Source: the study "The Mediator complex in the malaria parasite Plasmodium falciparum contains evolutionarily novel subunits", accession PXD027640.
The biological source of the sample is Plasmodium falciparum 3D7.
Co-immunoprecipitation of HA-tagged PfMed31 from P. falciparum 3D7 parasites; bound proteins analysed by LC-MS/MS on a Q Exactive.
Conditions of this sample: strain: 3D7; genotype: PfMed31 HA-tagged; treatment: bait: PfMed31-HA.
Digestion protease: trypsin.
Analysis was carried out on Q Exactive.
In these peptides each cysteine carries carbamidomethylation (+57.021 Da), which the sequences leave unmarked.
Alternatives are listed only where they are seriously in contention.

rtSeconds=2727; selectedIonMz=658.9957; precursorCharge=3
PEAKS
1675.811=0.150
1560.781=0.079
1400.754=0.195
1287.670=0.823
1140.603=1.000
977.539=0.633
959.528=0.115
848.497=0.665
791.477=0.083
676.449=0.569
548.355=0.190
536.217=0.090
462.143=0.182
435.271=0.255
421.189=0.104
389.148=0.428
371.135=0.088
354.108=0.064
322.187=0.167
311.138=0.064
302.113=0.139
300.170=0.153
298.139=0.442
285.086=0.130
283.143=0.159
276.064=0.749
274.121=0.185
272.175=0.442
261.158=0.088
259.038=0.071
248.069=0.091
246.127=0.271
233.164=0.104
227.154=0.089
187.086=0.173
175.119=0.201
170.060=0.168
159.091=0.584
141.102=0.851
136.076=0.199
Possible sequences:
  IWDCLFYEGDKIIFR (0.95)
  WIDCLFYEGDKIIFR (0.05)
The peaks leave doubt about the order of one residue pair.
Modifications: only the fixed ones | Theoretical neutral mass: 1973.9710 Da | Mass error: -2.9 ppm | Matched intensity: 82% | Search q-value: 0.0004 | Neutral mass: 1973.965 Da | Residues whose order the peaks leave open: I1-W2
Marked peaks, taking the likeliest candidate: imm. Y = 136.076, imm. W = 159.091, y1 = 175.119, int LF-CO = 233.164, int CL-CO = 246.127, int DC-CO = 248.069, int LF = 261.158, a2 = 272.175, int CL = 274.121, int DC = 276.064, int FY-CO = 283.143, b2 = 300.170, int WD = 302.113, int FY = 311.138, y2 = 322.187, int DCL = 389.148, int CLF = 421.189, y3 = 435.271, int WDC = 462.143, int DCLF = 536.217, y4 = 548.355, y5 = 676.449, y6 = 791.477, y7 = 848.497, y8-H2O = 959.528, y8 = 977.539, y9 = 1140.603, y10 = 1287.670, y11 = 1400.754, y12 = 1560.781, y13 = 1675.811